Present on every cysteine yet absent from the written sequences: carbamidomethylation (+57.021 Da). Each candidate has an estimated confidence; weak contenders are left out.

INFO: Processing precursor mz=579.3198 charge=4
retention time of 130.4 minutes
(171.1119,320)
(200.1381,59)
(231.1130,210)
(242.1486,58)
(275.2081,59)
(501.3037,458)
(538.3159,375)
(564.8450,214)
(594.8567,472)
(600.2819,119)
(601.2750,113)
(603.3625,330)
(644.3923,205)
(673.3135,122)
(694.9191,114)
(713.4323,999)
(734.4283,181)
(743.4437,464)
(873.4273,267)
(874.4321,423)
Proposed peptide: VALQGNMDPTVLYAKPEAIRK (high)
Elemental formula: C103H172N28O30S | Share of listed intensity explained: 58% | Backbone bonds with an ion: 7 of 20 | From protein: Uroporphyrinogen decarboxylase (hemE, Q88CV6) | Residues: 286-306 | Organism: Pseudomonas putida | Observed mass: 2313.250 Da | Order taken from the database: V1-A2, L3-D8, Y13-K15, P16-K21
Marked peaks:
* 171.1119 = b2
* 200.1381 = y3-NH3 2+
* 242.1486 = int. LQ
* 538.3159 = y9 2+
* 594.8567 = y10 2+
* 644.3923 = y11 2+
* 694.9191 = y12 2+
* 713.4323 = y6
* 734.4283 = y13-H2O 2+
* 743.4437 = y13 2+

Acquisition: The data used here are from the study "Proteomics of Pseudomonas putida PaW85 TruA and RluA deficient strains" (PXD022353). The biological material was derived from Pseudomonas putida KT2440. Conditions of this sample: strain: PaW85 (KT2440 isogenic); material: whole cells; genotype: wild type; medium: M9 glucose + casamino acids; time: mid-log phase. The proteins were cleaved with trypsin. What were the spectra measured on? LTQ Orbitrap XL.